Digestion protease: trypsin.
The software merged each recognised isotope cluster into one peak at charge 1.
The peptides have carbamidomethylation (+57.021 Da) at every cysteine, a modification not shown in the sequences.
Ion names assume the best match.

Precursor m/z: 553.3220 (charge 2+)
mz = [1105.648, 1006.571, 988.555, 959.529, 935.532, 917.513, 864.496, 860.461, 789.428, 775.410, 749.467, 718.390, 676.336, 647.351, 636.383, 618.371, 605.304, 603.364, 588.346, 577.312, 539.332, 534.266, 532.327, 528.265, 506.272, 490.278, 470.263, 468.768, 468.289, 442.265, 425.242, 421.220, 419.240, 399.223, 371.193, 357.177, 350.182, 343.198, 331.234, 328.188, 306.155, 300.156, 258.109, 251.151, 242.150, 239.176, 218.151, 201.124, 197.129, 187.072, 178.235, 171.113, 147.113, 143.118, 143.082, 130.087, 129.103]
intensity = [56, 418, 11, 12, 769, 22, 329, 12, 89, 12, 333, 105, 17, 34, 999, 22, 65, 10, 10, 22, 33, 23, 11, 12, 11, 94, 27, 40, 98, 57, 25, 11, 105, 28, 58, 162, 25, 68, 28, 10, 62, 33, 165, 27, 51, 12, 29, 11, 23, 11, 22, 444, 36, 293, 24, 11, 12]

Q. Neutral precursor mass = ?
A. 1104.629 Da, from (m/z − 1.00728) × 2.

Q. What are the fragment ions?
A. 147.11 is y1; 218.15 is y2; 331.23 is y3; 468.29 is y4; 539.33 is y5; 636.38 is y6; 749.47 is y7; 864.50 is y8; 935.53 is y9; 1006.57 is y10; 171.11 is b2; 242.15 is b3; 357.18 is b4; 470.26 is b5; 775.41 is b8; 959.53 is b10; 129.10 is y1-H2O; 130.09 is y1-NH3; 201.12 is y2-NH3; 917.51 is y9-H2O; 988.56 is y10-H2O; 143.12 is a2; 442.27 is a5; 143.08 is AA internal; 187.07 is AD internal; 251.15 is HL internal; 258.11 is AAD internal; 300.16 is ADL internal; 306.16 is PAH internal; 371.19 is AADL internal; 419.24 is LPAH internal; 490.28 is PAHLA internal

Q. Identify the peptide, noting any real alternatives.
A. VAADLPAHLAK [near certain]

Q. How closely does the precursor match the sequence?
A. The m/z calculates to 553.3218, so the error is +0.3 ppm.

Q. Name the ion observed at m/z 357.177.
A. Identity of m/z 357.177: b4 - the first 4 residues (VAAD), charge 1+.

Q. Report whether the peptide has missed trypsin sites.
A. No missed sites.

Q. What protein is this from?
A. Zinc finger RNA-binding protein isoform X1 (LOC113503285, A0A7E5WJM6, Trichoplusia ni), residues 674 to 684.